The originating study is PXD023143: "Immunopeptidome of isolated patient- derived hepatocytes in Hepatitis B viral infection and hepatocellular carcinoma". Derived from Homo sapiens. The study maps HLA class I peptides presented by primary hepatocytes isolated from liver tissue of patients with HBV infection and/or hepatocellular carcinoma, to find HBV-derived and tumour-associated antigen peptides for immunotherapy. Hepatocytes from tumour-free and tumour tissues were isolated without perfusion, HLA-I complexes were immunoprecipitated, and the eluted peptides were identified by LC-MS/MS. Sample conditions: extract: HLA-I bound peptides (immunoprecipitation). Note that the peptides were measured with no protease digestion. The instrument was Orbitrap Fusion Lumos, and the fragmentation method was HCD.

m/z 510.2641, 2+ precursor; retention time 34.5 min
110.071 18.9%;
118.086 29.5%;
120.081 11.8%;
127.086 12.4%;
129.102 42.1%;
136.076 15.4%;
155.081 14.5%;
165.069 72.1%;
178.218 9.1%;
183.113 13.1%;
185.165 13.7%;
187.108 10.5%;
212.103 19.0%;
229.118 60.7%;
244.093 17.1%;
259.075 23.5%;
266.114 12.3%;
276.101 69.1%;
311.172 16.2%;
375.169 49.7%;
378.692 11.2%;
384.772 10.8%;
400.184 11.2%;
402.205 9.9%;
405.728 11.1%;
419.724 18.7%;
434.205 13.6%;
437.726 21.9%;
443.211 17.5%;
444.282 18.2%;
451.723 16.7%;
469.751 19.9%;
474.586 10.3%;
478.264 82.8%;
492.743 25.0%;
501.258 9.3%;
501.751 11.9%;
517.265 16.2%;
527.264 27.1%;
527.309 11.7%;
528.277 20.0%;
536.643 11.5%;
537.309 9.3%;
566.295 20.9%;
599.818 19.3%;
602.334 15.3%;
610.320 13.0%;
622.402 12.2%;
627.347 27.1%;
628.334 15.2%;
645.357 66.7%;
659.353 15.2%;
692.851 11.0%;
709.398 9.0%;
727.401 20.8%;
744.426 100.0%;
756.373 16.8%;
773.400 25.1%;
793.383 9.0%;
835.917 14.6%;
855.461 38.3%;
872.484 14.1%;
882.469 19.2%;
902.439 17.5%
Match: M[+15.9949]QVKVGNEV
Conf.: 0.99
PTMs: oxidation on M1
Share of listed intensity explained: 58%
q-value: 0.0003
Protein's organism: Homo sapiens
Measured neutral mass: 1018.514 Da
What each peak is: 118.086 y(1), 212.103 b(2)-CH4SO, 229.118 y(2)-H2O, 244.093 internal NE, 259.075 b(2)-NH3, 276.101 b(2), 311.172 b(3)-CH4SO, 375.169 b(3), 378.692 b(7)-NH3^2, 400.184 y(4)-H2O, 443.211 b(8)-NH3^2, 451.723 b(8)^2, 478.264 parent-CH4SO^2, 501.258 parent-H2O^2, 501.751 parent-NH3^2, 517.265 y(5), 602.334 b(5), 627.347 y(6)-H2O, 628.334 y(6)-NH3, 645.357 y(6), 659.353 b(6), 709.398 b(7)-CH4SO, 727.401 y(7)-NH3, 744.426 y(7), 756.373 b(7)-NH3, 773.400 b(7), 855.461 y(8)-NH3, 872.484 y(8), 902.439 b(8)